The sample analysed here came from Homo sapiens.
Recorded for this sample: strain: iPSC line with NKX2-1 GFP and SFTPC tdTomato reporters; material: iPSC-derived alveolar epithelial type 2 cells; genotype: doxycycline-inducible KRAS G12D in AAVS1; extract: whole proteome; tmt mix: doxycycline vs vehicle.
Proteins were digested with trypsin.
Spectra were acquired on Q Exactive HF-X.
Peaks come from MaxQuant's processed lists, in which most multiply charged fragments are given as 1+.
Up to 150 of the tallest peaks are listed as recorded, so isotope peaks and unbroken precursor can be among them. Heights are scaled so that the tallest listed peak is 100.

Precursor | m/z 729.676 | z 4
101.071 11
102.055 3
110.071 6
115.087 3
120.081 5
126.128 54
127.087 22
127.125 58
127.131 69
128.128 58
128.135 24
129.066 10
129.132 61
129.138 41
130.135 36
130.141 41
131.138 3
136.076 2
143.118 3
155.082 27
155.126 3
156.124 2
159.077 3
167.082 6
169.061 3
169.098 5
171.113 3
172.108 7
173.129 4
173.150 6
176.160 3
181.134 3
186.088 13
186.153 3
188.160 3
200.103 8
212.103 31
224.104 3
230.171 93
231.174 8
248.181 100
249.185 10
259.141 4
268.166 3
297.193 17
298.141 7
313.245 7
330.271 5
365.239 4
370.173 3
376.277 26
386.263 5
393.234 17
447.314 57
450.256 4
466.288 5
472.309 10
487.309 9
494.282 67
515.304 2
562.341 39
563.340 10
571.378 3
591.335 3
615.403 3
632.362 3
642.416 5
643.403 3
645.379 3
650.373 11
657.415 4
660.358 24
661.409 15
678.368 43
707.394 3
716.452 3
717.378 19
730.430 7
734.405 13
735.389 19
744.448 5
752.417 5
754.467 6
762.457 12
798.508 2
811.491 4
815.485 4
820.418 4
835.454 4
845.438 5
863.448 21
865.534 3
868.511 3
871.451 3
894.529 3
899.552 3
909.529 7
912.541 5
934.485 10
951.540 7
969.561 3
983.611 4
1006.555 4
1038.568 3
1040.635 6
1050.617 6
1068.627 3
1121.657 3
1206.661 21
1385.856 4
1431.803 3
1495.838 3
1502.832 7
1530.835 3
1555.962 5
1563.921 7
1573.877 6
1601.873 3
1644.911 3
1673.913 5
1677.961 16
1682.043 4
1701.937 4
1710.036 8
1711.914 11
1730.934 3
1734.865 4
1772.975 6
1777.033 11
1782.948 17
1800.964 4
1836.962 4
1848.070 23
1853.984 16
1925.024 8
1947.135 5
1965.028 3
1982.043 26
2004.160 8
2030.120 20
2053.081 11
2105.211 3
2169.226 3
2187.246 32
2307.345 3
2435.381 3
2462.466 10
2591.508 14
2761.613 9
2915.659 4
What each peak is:
  230.171 tag ion
  127.131 reporter ion
  129.132 reporter ion
  128.128 reporter ion
  127.125 reporter ion
  447.314 y2
  126.128 reporter ion
  129.138 reporter ion
  130.141 reporter ion
  562.341 y3
  130.135 reporter ion
  212.103 b3
  155.082 b2
  376.277 y1
  128.135 reporter ion
  1848.070 y13
  1206.661 y9
  1677.961 y11
  661.409 y4
  2591.508 y18
  762.457 y5
  1777.033 y12
  563.340 y3 isotope
  2462.466 y17
  2761.613 y20
  2004.160 y15
  231.174 tag ion isotope
  1710.036 b13
  909.529 y6
  951.540 b8-18
  298.141 PAE internal
  1563.921 y10
  1050.617 b9-18
  1040.635 a9
  754.467 PGLEK(+229.16) internal
  642.416 AVNK(+229.16) internal
  912.541 b7
  120.081 immonium F
  1947.135 y14
  744.448 y5-18
  1682.043 a13
  657.415 GLEK(+229.16) internal
  811.491 b6
  1121.657 b10-18
  969.561 b8
  2105.211 y16
  1068.627 b9
  571.378 VNK(+229.16) internal
  1038.568 y7
  268.166 PGL internal
  615.403 K(+229.16)TGV internal
  102.055 immonium E
  894.529 b7-18
  131.138 reporter ion
  643.403 y4-18
  645.379 EK(+229.16)TG internal
Interpretation: GPGLEK(+229.16)TGVAVNK(+229.16)PAEFTVDAK(+229.16)
Estimated confidence: 99%
Also possible: none in contention
Modifications: a TMT 6/10/11-plex tag on K6, a TMT 6/10/11-plex tag on K13 and a TMT 6/10/11-plex tag on K22 | Chemical formula: C123[13C]12H222N29[15N]3O38 | Theoretical neutral mass: 2914.6736 Da | Share of listed intensity explained: 54% | Species: Homo sapiens | Observed mass: 2914.675 Da | Residues whose order the peaks leave open: G1-P2, P14-A15